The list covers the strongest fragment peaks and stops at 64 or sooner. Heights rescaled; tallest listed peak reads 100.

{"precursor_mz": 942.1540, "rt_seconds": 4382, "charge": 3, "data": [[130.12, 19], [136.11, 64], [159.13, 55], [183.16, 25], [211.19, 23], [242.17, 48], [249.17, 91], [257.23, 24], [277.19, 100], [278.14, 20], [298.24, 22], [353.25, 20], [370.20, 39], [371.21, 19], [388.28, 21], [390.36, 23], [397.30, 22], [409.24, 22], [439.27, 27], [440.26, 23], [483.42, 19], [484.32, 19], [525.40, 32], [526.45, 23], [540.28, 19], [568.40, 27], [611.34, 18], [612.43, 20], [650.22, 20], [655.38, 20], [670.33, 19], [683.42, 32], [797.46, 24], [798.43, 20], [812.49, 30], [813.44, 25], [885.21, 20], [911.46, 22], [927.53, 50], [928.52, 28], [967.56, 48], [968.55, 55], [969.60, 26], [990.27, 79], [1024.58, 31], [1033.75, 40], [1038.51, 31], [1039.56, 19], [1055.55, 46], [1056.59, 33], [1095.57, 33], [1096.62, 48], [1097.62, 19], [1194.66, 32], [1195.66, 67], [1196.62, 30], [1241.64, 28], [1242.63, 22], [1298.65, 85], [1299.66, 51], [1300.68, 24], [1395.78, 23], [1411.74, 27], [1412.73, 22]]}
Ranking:
1. YLLQQLSPIVEELGWQDEGTHLQK: 99%
Modifications: none
Molecular formula: C128H198N32O40
Theoretical neutral mass: 2823.4443 Da
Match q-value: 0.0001
Marked peaks: 277.19 -> b2, 249.17 -> a2, 1298.65 -> y11, 990.27 -> y17²⁺, 136.11 -> immonium Y, 159.13 -> immonium W, 1299.66 -> y11 13C, 927.53 -> y8, 1055.55 -> y9, 1033.75 -> y18²⁺, 370.20 -> y3-H2O, 525.40 -> y4, 683.42 -> y6, 812.49 -> y7, 1241.64 -> y10, 928.52 -> y8 13C, 1411.74 -> y12, 257.23 -> y2-H2O, 390.36 -> b3, 1395.78 -> b12-H2O, 1412.73 -> y12 13C, 1242.63 -> y10 13C, 388.28 -> y3, 885.21 -> y15²⁺, 130.12 -> y1-NH3

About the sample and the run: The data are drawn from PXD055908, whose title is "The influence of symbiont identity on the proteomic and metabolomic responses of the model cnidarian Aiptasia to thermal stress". The sample is from Exaiptasia diaphana. Cleavage enzyme: trypsin. Instrument: Orbitrap Fusion Lumos (fragmentation by HCD). Low-resolution MS/MS; allow 0.5 m/z on fragment masses.